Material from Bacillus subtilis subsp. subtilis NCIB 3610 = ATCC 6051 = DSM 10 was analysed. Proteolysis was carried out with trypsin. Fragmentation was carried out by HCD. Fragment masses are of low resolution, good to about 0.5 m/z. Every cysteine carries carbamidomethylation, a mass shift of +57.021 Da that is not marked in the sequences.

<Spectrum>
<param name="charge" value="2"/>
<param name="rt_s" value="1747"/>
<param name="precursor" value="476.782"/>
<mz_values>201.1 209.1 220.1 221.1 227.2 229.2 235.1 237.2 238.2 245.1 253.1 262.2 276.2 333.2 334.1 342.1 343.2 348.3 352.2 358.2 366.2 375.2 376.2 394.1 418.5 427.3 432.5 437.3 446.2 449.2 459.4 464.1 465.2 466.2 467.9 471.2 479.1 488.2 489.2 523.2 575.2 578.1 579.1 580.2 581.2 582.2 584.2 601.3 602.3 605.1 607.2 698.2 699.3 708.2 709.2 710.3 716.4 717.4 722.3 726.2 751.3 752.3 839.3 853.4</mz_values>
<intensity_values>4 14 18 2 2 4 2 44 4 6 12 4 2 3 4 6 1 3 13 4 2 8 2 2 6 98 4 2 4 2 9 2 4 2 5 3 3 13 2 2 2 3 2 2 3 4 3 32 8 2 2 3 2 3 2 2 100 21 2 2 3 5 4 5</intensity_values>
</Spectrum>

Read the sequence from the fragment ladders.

Neutral precursor mass: 951.549 Da, from m/z 476.782 at charge 2+.

y ions in order from the C-terminus, measured from water plus a proton (19.018):
y2 262.2: +243.2 = possibly D + K/Q, or E + N, or G + W, or R + S (order not shown)
y3 375.2: +113.0 = L/I
y4 488.2: +113.0 = L/I
y5 601.3: +113.1 = L/I
y6 716.4: +115.1 = D
y7 853.4: +137.0 = H
End of the y ladder to MH+: 99.2 = V

b ladder, read from the N-terminal end, beginning with a proton (1.007):
b2 237.2: +236.2 = possibly H + V (order not shown)
b3 352.2: +115.0 = D
b4 465.2: +113.0 = L/I

What the steps support is VHDLLL<243.2>; they leave the rest open. I and L are not distinguished.

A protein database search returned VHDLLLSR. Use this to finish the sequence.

243.2: SR, 243.133 by calculation
Whole peptide: calculated 951.550 Da, measured 951.549.

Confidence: 0.99
Peak identities: y2+ +SR (262.2); y3+ +L (375.2); y4+ +L (488.2); y5+ +L (601.3); y6+ +D (716.4); y7+ +H (853.4); y7++ (427.3); b2+ +VH (237.2); b3+ +D (352.2); b4+ +L (465.2); y3-NH3+ (358.2); y4-NH3+ (471.2); b2-NH3+ (220.1); b3-H2O+ (334.1); a2+ (209.1); y3+ isotope (376.2); b4+ isotope (466.2); y4+ isotope (489.2); y5+ isotope (602.3); y6+ isotope (717.4)